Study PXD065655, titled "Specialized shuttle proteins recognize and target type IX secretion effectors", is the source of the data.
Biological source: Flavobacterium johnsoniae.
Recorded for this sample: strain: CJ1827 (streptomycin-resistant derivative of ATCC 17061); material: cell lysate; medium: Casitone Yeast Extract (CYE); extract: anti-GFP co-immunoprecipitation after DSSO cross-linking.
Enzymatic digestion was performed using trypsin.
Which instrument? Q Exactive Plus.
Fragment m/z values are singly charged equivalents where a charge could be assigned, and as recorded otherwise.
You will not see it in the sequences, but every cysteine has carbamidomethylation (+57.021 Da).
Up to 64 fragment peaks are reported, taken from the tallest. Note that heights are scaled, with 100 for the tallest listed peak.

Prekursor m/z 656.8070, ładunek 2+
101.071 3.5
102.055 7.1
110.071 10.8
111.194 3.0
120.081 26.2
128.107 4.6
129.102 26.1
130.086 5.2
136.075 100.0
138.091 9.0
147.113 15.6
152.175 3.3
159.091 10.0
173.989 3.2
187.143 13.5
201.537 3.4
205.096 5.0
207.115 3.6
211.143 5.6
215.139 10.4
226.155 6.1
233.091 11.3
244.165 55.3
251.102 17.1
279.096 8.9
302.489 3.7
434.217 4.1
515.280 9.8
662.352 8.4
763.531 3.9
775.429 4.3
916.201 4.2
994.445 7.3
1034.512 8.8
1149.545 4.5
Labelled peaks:
136.075 imm(Y)
244.165 y2
120.081 imm(F)
129.102 y1-H2O
251.102 a2
147.113 y1
515.280 y5
279.096 b2
1034.512 y10
662.352 y6
226.155 y2-H2O
130.086 y1-NH3
205.096 internal-FG
1149.545 y11
775.429 y7
Call: YDGSDLFGVDPK 99%
Modifications: none | Error: +0.9 ppm | Cleavages seen: 7 of 11 | Observed mass: 1311.599 Da